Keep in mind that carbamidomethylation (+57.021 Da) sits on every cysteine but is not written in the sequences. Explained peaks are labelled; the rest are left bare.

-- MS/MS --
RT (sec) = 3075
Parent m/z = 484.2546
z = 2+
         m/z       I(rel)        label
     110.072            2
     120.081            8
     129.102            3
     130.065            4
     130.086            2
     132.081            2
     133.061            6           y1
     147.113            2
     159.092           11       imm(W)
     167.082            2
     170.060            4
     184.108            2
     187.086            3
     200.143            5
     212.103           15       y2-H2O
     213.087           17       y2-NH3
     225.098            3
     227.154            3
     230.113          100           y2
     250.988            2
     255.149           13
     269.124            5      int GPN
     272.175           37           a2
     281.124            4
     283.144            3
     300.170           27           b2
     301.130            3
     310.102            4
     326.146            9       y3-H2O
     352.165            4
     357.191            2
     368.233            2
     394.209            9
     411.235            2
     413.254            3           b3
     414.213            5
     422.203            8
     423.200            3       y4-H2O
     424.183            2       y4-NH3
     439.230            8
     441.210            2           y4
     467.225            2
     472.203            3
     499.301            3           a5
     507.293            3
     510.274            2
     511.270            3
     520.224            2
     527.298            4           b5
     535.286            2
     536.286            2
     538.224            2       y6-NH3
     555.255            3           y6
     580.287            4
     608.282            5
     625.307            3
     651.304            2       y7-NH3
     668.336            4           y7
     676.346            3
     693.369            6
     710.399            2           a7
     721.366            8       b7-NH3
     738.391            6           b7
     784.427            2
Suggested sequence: WLIGGPNPN
Assignment confidence: high, 99%
Could also be: nothing close
PTMs: none
Molecular formula: C45H66N12O12
Calculated monoisotopic mass: 966.4923 Da
Precursor mass error: +2.4 ppm
Explained intensity: 63%
Backbone bonds with an ion: 5 of 8
Source protein: Trehalase (TREH, O43280)
Position in protein: 326-334
Taxon: Homo sapiens
Measured neutral mass: 966.495 Da

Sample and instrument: The biological source of the sample is Homo sapiens. Precursors were fragmented using HCD.